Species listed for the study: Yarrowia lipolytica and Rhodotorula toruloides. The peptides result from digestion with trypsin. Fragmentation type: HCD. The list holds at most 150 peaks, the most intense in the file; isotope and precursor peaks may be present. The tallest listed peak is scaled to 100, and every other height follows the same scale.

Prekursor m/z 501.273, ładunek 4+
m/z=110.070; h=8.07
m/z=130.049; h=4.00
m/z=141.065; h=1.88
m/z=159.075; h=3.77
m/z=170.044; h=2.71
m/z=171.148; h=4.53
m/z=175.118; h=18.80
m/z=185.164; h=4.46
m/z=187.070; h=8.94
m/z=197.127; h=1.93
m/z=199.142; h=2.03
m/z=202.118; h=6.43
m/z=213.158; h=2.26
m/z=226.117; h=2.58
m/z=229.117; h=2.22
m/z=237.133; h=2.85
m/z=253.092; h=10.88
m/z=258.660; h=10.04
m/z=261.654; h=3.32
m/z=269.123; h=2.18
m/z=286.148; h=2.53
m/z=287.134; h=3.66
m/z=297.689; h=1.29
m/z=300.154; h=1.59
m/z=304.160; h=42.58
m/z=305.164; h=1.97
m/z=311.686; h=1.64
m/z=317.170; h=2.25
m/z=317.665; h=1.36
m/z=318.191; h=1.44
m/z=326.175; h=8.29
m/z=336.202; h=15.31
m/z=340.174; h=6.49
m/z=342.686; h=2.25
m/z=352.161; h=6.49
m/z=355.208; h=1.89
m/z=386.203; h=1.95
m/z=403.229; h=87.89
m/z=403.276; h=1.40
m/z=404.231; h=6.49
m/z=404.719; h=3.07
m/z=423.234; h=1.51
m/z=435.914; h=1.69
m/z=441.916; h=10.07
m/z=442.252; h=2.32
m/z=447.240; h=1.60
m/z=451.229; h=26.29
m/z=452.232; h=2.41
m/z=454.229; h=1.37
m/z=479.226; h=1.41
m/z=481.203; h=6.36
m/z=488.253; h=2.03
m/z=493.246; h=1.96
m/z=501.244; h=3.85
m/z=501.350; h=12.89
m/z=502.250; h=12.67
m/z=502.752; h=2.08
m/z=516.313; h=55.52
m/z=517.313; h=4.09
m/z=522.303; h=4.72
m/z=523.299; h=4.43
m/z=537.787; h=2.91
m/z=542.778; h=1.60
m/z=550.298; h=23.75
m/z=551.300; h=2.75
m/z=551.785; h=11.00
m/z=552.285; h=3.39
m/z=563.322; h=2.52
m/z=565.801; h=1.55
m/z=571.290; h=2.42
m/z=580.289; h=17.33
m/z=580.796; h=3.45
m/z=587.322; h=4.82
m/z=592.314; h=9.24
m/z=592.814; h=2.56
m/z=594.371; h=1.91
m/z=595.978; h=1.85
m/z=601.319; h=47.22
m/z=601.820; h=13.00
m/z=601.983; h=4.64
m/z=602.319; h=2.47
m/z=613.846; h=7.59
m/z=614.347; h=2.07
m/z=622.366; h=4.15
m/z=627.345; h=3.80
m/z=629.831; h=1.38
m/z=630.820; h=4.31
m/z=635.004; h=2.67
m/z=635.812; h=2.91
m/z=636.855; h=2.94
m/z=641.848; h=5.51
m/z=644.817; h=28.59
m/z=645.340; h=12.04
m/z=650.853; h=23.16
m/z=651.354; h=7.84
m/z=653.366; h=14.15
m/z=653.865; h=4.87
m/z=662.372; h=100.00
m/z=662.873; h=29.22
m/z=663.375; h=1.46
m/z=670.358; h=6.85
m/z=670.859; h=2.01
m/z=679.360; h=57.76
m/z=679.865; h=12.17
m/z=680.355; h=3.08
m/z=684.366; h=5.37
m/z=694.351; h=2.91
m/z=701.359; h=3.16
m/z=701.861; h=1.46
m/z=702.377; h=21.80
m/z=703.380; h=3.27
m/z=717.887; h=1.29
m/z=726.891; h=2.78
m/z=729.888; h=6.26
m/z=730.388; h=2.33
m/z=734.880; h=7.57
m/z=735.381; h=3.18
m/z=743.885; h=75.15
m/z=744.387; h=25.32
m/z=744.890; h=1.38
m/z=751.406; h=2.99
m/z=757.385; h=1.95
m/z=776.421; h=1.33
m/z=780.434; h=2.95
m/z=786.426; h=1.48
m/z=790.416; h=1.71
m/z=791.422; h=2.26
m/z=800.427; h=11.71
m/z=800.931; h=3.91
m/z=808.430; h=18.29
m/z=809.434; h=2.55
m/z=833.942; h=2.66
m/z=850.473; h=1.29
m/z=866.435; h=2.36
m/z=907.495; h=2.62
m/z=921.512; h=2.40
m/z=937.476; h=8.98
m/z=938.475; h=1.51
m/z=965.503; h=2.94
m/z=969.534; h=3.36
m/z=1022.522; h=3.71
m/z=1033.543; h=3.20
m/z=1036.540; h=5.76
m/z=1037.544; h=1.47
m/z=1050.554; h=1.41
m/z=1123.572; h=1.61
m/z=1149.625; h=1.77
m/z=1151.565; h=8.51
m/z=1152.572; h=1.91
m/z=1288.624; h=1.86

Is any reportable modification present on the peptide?
None to report.

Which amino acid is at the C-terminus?
Residue: arginine (R).

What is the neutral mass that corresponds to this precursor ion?
By the relation M = (m/z − 1.00728) × 4, M is 2001.063 Da.

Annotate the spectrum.
175.118  y1 +R
304.160  y2 +E
403.229  y3 +V
202.118  y3 2+
516.313  y4 +L
258.660  y4 2+
702.377  y6 +GE
969.534  y9 +PAV
563.322  y10 2+ +R
613.846  y11 2+ +T
662.372  y12 2+ +P
441.916  y12 3+
726.891  y13 2+ +E
776.421  y14 2+ +V
833.942  y15 2+ +D
601.983  y16 3+ +H
635.004  y17 3+ +V
199.142  b2 +VV
336.202  b3 +H
451.229  b4 +D
226.117  b4 2+
550.298  b5 +V
340.174  b6 2+ +E
1033.543  b9 +PTR
565.801  b10 2+ +P
601.319  b11 2+ +A
650.853  b12 2+ +V
679.360  b13 2+ +G
743.885  b14 2+ +E
800.427  b15 2+ +L
286.148  y2-H2O
287.134  y2-NH3
386.203  y3-NH3
627.345  y5-H2O
684.366  y6-H2O
342.686  y6-H2O 2+
653.366  y12-H2O 2+
717.887  y13-H2O 2+
318.191  b3-H2O
592.314  b11-H2O 2+
641.848  b12-H2O 2+
670.358  b13-H2O 2+
734.880  b14-H2O 2+
791.422  b15-H2O 2+
171.148  a2
423.234  a4
522.303  a5
159.075  int(GE-CO)
185.164  int(LV-CO)
187.070  int(GE)
213.158  int(LV)
229.117  int(VE)
237.133  int(VH)
253.092  int(HD)
300.154  int(GEL)
352.161  int(VHD)
355.208  int(PTR)
454.229  int(PAVGE)
481.203  int(HDVE)
523.299  int(PTRPA)
622.366  int(PTRPAV)
110.070  imm. H
305.164  y2 iso1
404.231  y3 iso1
442.252  y12 3+ iso1
452.232  b4 iso1
517.313  y4 iso1
551.300  b5 iso1
592.814  b11-H2O 2+ iso1
601.820  b11 2+ iso1
602.319  y16 3+ iso1
614.347  y11 2+ iso1
651.354  b12 2+ iso1
653.865  y12-H2O 2+ iso1
662.873  y12 2+ iso1
663.375  y12 2+ iso2
670.859  b13-H2O 2+ iso1
679.865  b13 2+ iso1
703.380  y6 iso1
735.381  b14-H2O 2+ iso1
744.387  b14 2+ iso1
744.890  b14 2+ iso2
800.931  b15 2+ iso1

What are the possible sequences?
* VVHDVEPTRPAVGELVER	99%

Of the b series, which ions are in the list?
b2, b3, b4, b5, b6, b9, b10, b11, b12, b13, b14 and b15.

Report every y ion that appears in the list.
y1, y2, y3, y4, y6, y9, y10, y11, y12, y13, y14, y15, y16 and y17.

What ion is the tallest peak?
m/z 662.372 is assigned as y12 2+, that is, the last 12 residues (PTRPAVGELVER), charge 2+.

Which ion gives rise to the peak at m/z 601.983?
m/z 601.983 is identified as y16 3+, representing the last 16 residues (HDVEPTRPAVGELVER), charge 3+.